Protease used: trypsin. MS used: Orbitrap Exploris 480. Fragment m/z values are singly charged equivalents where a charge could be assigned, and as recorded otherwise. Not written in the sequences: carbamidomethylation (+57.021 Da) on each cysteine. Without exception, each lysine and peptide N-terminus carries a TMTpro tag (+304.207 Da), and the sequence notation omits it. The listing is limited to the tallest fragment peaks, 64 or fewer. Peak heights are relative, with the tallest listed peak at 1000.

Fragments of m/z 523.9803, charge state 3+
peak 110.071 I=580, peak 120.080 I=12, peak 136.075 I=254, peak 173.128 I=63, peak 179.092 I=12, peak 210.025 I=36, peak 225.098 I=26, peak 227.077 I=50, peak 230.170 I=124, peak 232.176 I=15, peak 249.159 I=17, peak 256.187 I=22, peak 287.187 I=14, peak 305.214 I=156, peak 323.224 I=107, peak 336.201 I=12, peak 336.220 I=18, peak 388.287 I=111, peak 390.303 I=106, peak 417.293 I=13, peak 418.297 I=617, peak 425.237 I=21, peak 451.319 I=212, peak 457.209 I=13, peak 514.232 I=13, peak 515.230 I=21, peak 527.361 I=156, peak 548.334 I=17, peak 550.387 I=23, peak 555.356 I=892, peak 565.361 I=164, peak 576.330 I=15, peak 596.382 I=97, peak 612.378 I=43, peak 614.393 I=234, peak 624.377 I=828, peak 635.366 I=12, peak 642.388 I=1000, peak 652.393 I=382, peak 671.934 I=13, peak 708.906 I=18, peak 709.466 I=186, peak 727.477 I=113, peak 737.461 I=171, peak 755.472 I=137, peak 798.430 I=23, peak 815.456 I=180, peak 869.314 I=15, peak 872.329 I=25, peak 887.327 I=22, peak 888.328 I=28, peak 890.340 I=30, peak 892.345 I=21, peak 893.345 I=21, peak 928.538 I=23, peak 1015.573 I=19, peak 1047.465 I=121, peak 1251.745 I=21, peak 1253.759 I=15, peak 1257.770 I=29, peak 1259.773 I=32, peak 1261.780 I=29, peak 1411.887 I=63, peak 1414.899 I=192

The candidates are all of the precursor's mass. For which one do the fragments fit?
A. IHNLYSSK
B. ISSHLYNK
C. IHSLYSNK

C (IHSLYSNK).

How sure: 0.99
Fragment ions: 451.319 -> y1, 565.361 -> y2, 652.393 -> y3, 815.456 -> y4, 928.538 -> y5, 1015.573 -> y6, 418.297 -> b1, 555.356 -> b2, 642.388 -> b3, 755.472 -> b4, 548.334 -> y2-17, 635.366 -> y3-17, 798.430 -> y4-17, 624.377 -> b3-18, 737.461 -> b4-18, 390.303 -> a1, 527.361 -> a2, 614.393 -> a3, 727.477 -> a4, 225.098 -> internal HS, 110.071 -> Imm-H, 136.075 -> Imm-Y, 305.214 -> cleaved tag